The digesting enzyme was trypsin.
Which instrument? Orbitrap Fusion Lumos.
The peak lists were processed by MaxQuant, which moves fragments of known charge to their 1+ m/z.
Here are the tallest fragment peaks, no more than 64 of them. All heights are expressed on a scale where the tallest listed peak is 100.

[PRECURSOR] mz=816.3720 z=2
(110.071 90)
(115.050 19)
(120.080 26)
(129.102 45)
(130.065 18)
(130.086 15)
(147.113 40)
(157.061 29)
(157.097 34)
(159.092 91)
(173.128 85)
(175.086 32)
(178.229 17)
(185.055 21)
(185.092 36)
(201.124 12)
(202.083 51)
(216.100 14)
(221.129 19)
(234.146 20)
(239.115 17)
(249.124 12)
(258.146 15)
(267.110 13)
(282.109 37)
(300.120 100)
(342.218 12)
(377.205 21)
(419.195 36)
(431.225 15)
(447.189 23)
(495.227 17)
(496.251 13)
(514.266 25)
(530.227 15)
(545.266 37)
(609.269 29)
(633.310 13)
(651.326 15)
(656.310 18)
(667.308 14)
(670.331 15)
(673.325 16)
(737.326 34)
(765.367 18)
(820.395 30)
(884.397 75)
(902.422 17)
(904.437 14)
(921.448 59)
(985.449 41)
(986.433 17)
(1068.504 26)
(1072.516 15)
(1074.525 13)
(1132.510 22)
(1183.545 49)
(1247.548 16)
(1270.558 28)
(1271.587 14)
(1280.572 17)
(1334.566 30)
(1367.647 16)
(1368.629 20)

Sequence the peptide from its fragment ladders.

The precursor at m/z 816.3720, charge 2+, has a neutral mass of 1630.729 Da.

y ladder, starting at 19.018 for water plus a proton, read from the C-terminus:
y1 147.113: +128.095 = K
y2 234.146: +87.033 = S
y4 495.227: +261.081 = a gap consistent with M(+15.99) + N
y5 609.269: +114.042 = N
y6 737.326: +128.057 = Q
y7 884.397: +147.071 = F
y8 985.449: +101.052 = T
y9 1132.510: +147.061 = F
y10 1247.548: +115.038 = D
y11 1334.566: +87.018 = S
Subtract the last y ion from the whole peptide (MH+): 297.17 = unidentified residues

Partial sequence: [297.17 Da]SDFTFQN[261.081 Da]SK.

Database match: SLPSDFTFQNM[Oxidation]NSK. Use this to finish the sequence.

Gap 297.17 -> SLP (297.169)
Gap 261.081 -> M[Oxidation]N (261.078)
Peptide mass: 1630.730 Da (calculated).

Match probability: 0.99
Peak labels: 120.080 is F immonium; 129.102 is y1-H2O; 130.086 is y1-NH3; 147.113 is y1; 173.128 is a2; 201.124 is b2; 234.146 is y2; 282.109 is internal PSD-H2O; 300.120 is internal PSD; 431.225 is y4-CH4SO; 447.189 is internal PSDF; 495.227 is y4; 609.269 is y5; 673.325 is y6-CH4SO; 737.326 is y6; 820.395 is y7-CH4SO; 884.397 is y7; 921.448 is y8-CH4SO; 985.449 is y8; 1132.510 is y9; 1183.545 is y10-CH4SO; 1247.548 is y10; 1334.566 is y11